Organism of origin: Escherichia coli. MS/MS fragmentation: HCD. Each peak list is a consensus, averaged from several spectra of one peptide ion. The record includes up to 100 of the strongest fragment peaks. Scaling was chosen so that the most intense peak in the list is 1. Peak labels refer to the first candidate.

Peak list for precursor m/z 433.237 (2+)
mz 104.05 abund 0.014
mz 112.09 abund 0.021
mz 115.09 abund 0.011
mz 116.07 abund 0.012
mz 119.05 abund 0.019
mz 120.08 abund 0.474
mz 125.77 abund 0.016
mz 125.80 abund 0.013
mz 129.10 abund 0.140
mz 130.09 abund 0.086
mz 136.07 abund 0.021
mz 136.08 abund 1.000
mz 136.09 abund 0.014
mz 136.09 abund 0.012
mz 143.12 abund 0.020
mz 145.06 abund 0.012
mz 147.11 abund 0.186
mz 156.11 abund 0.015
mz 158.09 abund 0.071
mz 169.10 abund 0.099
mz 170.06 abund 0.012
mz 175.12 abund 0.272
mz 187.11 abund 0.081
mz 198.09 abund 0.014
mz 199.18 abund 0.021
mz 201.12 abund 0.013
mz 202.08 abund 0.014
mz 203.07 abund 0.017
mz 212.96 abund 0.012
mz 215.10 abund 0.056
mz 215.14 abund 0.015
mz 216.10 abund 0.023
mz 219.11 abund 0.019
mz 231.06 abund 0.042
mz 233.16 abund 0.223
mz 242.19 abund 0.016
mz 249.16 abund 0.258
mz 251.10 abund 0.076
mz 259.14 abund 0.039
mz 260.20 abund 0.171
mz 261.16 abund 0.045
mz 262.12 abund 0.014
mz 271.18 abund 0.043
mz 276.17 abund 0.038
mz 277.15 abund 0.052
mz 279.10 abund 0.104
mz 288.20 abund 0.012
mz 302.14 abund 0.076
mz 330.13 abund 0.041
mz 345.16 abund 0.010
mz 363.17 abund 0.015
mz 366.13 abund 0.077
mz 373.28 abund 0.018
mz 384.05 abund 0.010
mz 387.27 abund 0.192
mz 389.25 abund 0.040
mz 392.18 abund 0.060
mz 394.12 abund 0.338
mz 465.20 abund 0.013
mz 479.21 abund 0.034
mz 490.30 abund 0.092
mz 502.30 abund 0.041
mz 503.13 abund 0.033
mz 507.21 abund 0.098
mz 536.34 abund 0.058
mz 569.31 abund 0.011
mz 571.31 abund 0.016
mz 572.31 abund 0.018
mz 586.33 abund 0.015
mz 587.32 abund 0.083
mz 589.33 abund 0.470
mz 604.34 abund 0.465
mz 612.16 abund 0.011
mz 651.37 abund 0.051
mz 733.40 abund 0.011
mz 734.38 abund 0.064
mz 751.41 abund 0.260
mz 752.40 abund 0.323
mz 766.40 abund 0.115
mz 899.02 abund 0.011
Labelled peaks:
  147.11 y1
  260.20 y2
  373.28 y3
  536.34 y4
  651.37 y5
  766.40 y6
  215.10 b2
  330.13 b3
  129.10 y1-H2O
  130.09 y1-NH3
  242.19 y2-H2O
  187.11 a2
  302.14 a3
  392.18 internal DYI
  394.12 internal DDY
  507.21 internal DDYI
  136.08 imm(Y)
ID: VDDYIIK
Confidence: 0.65
Lower-ranked matches: VDDYLLK 0.35